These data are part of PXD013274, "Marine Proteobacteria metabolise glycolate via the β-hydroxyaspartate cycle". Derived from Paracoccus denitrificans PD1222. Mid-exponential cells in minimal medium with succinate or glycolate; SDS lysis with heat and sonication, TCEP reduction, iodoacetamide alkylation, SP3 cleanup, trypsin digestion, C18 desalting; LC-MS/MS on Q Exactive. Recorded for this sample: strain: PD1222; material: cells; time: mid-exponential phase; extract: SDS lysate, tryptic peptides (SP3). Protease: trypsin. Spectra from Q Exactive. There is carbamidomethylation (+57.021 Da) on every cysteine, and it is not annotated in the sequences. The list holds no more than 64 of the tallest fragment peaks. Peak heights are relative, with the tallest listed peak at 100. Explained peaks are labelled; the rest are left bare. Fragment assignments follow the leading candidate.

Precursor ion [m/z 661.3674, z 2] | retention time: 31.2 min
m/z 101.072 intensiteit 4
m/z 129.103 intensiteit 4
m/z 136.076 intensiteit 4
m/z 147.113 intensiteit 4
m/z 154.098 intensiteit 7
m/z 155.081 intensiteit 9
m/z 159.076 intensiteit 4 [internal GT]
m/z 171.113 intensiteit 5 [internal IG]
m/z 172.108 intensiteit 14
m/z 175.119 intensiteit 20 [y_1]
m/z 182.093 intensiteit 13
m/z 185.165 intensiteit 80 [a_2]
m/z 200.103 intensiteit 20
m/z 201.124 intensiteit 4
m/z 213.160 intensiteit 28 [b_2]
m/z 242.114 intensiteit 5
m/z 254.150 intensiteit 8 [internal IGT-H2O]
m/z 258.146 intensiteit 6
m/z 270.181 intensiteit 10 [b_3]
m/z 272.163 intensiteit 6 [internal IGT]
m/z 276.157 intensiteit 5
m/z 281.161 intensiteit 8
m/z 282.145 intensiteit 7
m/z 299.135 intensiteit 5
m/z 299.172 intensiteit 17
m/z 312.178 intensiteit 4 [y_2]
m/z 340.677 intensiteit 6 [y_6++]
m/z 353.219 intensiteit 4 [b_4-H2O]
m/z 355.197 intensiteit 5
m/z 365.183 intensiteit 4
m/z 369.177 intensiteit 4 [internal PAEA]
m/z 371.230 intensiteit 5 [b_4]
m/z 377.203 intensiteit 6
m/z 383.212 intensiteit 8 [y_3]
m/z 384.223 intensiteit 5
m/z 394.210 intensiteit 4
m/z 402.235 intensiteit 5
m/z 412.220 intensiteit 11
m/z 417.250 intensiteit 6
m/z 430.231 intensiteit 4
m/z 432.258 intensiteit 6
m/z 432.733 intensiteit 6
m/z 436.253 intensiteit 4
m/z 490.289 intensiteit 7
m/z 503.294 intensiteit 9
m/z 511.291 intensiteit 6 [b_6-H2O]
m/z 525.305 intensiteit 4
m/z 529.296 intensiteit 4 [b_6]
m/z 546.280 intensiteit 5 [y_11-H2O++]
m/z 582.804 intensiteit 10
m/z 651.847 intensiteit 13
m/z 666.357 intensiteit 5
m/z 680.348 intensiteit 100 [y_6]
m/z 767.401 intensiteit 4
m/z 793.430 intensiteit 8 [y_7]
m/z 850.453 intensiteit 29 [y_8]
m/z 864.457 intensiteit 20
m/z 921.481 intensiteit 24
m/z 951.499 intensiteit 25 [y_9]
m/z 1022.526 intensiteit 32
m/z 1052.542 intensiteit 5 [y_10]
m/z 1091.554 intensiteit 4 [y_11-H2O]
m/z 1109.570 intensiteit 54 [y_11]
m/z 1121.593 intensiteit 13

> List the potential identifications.
VIGTTGLPAEAHR (0.99)

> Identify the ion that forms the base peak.
Ion y_6 is the peak at m/z 680.348: the last 6 residues (PAEAHR), charge 1+.

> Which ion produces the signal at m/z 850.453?
m/z 850.453 represents y_8, namely the last 8 residues (GLPAEAHR), charge 1+.

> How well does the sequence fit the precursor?
We calculate m/z 661.3648, so the error is +4.0 ppm.

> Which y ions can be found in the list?
y1, y2, y3, y6, y7, y8, y9, y10 and y11.